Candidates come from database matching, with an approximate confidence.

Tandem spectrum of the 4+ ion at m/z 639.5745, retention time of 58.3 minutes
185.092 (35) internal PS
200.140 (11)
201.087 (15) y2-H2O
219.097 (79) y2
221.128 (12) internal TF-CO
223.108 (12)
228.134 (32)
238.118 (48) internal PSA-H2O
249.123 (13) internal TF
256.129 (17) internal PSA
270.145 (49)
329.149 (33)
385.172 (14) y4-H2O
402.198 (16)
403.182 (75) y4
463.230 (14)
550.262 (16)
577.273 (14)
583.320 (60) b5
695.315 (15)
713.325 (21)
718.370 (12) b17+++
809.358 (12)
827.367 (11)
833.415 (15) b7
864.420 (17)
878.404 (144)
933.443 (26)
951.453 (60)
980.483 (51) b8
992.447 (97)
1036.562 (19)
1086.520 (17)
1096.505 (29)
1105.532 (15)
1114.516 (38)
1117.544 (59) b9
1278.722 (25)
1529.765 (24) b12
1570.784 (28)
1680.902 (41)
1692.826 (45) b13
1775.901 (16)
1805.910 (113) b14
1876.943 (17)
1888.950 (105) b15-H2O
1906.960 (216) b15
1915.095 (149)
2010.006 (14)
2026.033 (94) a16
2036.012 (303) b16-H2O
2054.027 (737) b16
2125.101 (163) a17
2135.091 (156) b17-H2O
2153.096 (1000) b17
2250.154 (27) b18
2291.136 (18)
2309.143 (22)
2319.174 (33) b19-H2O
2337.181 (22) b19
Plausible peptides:
- LPRTDYSFHKFHYLTFVPSAE: 0.99
Modifications: none
Molecular formula: C122H171N29O32
Calculated mass: 2554.2645 Da
Backbone bonds with an ion: 12 of 20
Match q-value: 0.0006
Protein match: HLA class II histocompatibility antigen, DP alpha 1 chain (HLA-DPA1, P20036)
Location: 169-189
Taxon: Homo sapiens
Residues the ladder does not order: L1-D5, Y6-S7, K10-H12, A20-E21
Likely co-fragmented peptide: SSINPDHLSYF [z=2] - y2 329.149, b4 402.198, b8 864.420, y7 878.404, b9 951.453, y8 992.447, y9 1105.532, b10 1114.516

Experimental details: The study covers Homo sapiens and Human immunodeficiency virus 1. The study examines how HLA-C*12:02-restricted CD8+ T cells select an HIV-1 Pol escape mutant (PolV472A) and how KIR2DL2+ NK cells recognise cells infected with it. HLA class I immunopeptidomes were profiled from CD4.221-C*12:02 cells infected with wild-type NL4-3 or the PolV472A mutant virus, each sample split into odd and even HPLC fraction pools. Conditions of this sample: strain: CD4.221-C*12:02; material: B lymphoblastoid cells; treatment: HIV-1 NL4-3 PolV472A infection; genotype: virus Pol V472A mutant; time: 3 days post infection; extract: HLA class I peptides (W6/32 immunoprecipitation); fraction: even fraction pool. Protease treatment was omitted before the peptides were measured. Instrument for these spectra: Q Exactive HF.